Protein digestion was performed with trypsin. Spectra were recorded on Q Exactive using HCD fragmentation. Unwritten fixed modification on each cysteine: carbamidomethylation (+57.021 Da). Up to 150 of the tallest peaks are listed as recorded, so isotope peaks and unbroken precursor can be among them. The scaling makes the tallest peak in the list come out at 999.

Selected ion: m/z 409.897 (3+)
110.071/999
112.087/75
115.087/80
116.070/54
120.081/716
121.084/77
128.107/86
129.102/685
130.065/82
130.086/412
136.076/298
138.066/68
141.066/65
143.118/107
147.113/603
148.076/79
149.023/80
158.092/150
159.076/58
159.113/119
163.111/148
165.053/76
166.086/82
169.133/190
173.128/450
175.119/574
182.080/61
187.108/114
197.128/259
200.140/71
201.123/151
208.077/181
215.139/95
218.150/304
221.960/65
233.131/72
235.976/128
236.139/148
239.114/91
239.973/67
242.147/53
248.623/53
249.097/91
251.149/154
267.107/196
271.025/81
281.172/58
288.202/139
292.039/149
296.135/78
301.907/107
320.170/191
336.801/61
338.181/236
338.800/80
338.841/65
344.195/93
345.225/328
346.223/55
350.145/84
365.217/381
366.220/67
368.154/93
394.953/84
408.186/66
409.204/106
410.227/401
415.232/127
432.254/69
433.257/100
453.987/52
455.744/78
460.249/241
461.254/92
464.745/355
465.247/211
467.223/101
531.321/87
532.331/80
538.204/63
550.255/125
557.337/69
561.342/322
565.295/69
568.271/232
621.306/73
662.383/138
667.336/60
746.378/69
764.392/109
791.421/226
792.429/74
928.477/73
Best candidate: VSLHETPVFAK [0.99]
Modifications: none
Chemical formula: C57H90N14O16
Calculated monoisotopic mass: 1226.6659 Da
Share of listed intensity explained: 49%
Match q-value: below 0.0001
Assigned peaks: 110.071 imm. H, 120.081 imm. F, 121.084 imm. F+i, 129.102 y1-H2O, 130.086 y1-NH3, 147.113 y1, 159.113 a2, 187.108 b2, 200.140 y2-H2O, 201.123 y2-NH3, 218.150 y2, 281.172 y5^2, 320.170 internal SLH-H2O, 338.181 internal SLH, 344.195 internal PVF, 350.145 internal HET-H2O, 365.217 y3, 366.220 y3+i, 368.154 internal HET, 415.232 internal PVFA, 455.744 y8-H2O^2, 464.745 y8^2, 465.247 y8^2+i, 467.223 internal SLHE, 561.342 y5, 662.383 y6, 667.336 b6, 746.378 b7-H2O, 764.392 b7, 791.421 y7, 792.429 y7+i, 928.477 y8